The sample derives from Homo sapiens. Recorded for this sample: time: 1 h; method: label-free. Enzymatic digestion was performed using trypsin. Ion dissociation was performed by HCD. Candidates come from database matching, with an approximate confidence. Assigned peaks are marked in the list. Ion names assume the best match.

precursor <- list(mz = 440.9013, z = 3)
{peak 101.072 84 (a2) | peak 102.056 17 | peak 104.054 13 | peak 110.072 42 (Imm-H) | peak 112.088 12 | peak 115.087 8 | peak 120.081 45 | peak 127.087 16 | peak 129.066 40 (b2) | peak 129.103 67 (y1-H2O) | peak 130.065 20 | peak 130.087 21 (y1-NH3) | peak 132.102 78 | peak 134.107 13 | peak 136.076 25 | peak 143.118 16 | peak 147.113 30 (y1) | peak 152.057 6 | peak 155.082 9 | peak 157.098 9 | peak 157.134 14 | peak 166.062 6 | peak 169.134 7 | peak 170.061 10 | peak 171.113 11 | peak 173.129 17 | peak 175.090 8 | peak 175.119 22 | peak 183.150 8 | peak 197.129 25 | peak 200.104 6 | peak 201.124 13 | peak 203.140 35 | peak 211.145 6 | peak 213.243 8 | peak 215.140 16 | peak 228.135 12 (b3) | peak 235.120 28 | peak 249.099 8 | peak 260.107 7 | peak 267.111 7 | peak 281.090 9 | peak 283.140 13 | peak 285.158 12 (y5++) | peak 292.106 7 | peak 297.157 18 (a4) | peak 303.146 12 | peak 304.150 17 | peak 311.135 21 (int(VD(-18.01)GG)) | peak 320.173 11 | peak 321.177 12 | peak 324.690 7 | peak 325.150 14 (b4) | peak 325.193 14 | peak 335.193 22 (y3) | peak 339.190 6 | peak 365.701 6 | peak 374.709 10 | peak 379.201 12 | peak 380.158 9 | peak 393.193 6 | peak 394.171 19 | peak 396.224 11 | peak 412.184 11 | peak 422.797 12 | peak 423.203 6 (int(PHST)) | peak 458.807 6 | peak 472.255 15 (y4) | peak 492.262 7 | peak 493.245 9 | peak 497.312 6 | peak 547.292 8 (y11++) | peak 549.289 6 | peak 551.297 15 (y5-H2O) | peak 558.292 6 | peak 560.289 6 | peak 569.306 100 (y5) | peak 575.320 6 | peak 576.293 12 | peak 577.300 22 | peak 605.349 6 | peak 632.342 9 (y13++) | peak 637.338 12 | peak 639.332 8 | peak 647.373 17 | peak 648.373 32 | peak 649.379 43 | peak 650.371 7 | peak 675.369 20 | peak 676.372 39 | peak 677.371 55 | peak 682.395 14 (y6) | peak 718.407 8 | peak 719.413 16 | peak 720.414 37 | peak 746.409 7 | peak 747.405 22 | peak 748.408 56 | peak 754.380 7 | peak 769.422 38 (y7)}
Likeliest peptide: GAVD(-18.01)GGLSIPHSTK
Match confidence: very likely, 85%
Runners-up: something else (long shot, 15%)
Monoisotopic mass: 1319.6834 Da
Mass error: -1.0 ppm
Cleavages seen: 10 of 13
Order not shown by the fragments: G5-L7, S12-T13